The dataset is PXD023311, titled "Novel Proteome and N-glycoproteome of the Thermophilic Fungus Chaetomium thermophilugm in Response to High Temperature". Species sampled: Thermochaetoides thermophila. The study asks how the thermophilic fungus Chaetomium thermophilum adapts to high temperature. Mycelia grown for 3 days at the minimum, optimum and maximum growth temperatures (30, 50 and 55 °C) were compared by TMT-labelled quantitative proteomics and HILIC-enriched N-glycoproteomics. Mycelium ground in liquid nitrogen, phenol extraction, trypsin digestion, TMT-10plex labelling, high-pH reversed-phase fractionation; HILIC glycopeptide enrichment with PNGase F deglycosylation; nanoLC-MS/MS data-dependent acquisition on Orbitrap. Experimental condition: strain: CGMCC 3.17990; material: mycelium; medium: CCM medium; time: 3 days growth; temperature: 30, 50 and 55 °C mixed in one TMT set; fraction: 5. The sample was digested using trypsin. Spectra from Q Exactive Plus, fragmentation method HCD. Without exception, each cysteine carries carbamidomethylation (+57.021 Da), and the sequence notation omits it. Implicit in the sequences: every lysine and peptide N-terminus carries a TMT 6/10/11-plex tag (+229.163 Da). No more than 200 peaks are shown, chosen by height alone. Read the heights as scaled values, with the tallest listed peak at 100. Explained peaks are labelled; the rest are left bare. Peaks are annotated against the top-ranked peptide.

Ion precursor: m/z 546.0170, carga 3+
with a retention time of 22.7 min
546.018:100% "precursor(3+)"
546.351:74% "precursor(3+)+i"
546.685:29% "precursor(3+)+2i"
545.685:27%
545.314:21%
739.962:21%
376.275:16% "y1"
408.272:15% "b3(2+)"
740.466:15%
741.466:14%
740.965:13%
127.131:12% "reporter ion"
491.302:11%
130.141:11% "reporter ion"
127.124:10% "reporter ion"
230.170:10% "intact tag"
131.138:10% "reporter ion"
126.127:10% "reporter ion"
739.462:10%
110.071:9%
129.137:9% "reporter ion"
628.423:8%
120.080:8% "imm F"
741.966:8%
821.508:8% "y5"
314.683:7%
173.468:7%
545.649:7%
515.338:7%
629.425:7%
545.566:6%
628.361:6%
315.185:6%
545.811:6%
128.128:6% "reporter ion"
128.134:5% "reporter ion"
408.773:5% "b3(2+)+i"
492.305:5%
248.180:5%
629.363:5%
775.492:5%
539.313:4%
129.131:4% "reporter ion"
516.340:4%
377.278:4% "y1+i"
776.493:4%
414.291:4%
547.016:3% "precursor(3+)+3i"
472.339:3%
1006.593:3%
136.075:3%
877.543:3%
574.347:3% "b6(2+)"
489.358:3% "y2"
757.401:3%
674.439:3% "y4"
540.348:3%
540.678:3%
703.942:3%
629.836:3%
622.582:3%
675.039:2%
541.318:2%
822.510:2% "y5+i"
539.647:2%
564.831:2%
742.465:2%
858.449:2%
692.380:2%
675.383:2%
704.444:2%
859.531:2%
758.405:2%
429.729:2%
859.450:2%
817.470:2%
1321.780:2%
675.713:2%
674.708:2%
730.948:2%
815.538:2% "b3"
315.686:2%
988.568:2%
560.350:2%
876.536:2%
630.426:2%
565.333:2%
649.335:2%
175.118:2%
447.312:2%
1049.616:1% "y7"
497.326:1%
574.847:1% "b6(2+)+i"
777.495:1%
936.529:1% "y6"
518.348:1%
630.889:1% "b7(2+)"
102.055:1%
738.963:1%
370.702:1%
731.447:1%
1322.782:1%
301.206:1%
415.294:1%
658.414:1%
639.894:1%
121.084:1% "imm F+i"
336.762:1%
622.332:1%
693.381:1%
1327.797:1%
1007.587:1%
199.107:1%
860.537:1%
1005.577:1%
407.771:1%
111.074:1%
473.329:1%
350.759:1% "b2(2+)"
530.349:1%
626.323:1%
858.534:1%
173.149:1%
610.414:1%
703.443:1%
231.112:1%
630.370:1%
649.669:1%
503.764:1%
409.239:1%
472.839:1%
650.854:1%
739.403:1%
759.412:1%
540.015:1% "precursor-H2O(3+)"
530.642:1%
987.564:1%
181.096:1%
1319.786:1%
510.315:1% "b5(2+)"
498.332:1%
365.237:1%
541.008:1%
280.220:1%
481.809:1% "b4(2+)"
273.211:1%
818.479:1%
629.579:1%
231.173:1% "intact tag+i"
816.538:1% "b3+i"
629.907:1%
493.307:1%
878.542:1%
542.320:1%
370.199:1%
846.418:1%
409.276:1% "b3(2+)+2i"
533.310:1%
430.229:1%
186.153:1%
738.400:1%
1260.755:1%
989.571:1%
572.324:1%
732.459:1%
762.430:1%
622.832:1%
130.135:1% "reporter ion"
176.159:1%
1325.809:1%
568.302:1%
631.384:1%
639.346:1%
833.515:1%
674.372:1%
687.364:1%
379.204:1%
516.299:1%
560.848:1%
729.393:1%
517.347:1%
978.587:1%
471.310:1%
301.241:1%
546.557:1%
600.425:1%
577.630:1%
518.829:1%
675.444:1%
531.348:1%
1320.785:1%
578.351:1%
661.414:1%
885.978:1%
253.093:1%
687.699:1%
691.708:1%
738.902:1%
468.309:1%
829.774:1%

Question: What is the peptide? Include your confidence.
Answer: KLDFGQLK
Probability correct: 0.99
Alternative assignments: none close
Apparently also in the isolation window: AITLFTEHDK/3 at m/z 544.98, with b2 414.291, y2 491.302, b3 515.338, y3 628.361, b4 628.423, y4 757.401, b5 775.492, y5 858.449, b6 876.536, b7 1005.577